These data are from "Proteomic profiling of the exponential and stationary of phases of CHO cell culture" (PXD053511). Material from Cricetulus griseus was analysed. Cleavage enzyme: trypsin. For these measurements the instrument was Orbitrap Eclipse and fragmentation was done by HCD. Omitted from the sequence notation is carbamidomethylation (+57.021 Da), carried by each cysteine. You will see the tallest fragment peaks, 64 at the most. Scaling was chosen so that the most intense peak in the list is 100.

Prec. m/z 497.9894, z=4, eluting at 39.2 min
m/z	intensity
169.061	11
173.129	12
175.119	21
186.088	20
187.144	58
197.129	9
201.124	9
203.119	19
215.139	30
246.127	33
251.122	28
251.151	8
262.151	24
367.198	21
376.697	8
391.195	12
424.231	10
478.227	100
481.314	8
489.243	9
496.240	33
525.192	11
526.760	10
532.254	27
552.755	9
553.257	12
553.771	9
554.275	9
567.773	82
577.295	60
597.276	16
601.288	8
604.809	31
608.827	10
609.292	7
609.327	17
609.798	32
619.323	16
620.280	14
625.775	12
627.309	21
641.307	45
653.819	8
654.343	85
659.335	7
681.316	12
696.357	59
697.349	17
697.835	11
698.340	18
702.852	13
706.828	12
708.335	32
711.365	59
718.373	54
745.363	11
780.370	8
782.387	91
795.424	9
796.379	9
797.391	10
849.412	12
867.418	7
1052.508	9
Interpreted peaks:
- y1+, 175.119
- y2+, 262.151
- y3+, 391.195
- y4+, 478.227
- b9++, 532.254
- b10++, 567.773
- y5+, 577.295
- b11++, 641.307
- b12++, 706.828
- y6+, 708.335
Candidate peptides:
1. KCTPPHVENAFMVSESR | very strong
Calculated mass: 1987.9244 Da | Protein: Complement component receptor 1-like protein (Cr1l, A0A9J7G080) | Organism: Cricetulus griseus | Order not shown by the fragments: K1-N9